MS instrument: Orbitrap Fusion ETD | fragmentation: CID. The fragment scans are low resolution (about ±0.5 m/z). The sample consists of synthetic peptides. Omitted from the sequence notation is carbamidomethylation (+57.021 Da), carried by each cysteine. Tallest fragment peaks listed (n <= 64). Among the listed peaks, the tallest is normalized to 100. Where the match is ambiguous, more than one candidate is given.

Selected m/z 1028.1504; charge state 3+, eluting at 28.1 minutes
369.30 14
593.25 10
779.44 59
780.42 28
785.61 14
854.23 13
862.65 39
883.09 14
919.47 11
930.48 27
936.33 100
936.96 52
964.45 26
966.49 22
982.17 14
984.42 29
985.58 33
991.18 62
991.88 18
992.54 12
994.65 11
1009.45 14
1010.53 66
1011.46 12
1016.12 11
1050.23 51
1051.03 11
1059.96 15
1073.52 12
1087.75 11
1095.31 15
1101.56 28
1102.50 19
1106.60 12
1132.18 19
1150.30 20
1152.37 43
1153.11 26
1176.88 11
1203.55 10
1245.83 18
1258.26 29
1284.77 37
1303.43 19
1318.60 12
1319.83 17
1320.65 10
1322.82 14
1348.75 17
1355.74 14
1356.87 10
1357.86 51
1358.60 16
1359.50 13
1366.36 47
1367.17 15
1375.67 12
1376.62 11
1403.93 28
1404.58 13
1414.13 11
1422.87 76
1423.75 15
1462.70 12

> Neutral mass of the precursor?
It is 3081.429 Da, since (m/z − 1.00728) × 3 gives that value.

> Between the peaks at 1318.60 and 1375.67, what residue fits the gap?
Spacing 57.07 -> glycine (G), residue mass 57.02.

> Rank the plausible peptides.
#1 THLSESESLPEHCLSGPSSQVQVDTTEK - firm, 99%

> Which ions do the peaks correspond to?
593.25,y5
883.09,b16²⁺
919.47,y8
936.96,y17²⁺
984.42,b9
994.65,y27³⁺
1009.45,b19-H2O²⁺
1050.23,y19²⁺
1073.52,b20-H2O²⁺
1106.60,y20²⁺
1132.18,b21²⁺
1150.30,y21²⁺
1203.55,y11-H2O
1245.83,b23²⁺
1258.26,y23²⁺
1303.43,b24²⁺
1318.60,y12
1322.82,y24²⁺
1358.60,y13-NH3
1359.50,y13-NH3 isotope
1366.36,y25²⁺
1375.67,y13
1376.62,y13 isotope
1404.58,b26²⁺
1422.87,y26²⁺
1462.70,y14